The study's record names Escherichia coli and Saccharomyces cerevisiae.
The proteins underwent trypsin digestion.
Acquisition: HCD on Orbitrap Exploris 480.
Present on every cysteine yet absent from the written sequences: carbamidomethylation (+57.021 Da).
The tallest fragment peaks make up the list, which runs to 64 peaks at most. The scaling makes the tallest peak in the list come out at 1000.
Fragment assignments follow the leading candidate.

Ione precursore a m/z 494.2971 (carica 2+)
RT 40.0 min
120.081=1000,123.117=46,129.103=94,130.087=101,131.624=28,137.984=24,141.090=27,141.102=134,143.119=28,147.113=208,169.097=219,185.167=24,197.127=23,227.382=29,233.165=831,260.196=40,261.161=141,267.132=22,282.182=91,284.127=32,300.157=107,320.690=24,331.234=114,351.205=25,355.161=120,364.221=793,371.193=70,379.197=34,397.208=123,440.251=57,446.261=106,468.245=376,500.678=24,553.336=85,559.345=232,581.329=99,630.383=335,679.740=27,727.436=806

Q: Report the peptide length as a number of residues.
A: A total of 9 residues.

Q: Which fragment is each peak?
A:
120.081 imm F
129.103 y1-H2O
130.087 y1-NH3
141.102 int. PA-CO
147.113 y1
169.097 int. PA
233.165 a2
260.196 y2
261.161 b2
282.182 int. LPA
300.157 int. AID
331.234 y3
364.221 y7++
371.193 int. AIDA
397.208 int. PAID
446.261 y4
468.245 int. PAIDA
559.345 y5
581.329 int. PAIDAI
630.383 y6
727.436 y7

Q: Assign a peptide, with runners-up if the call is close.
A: FLPAIDAIK, 99%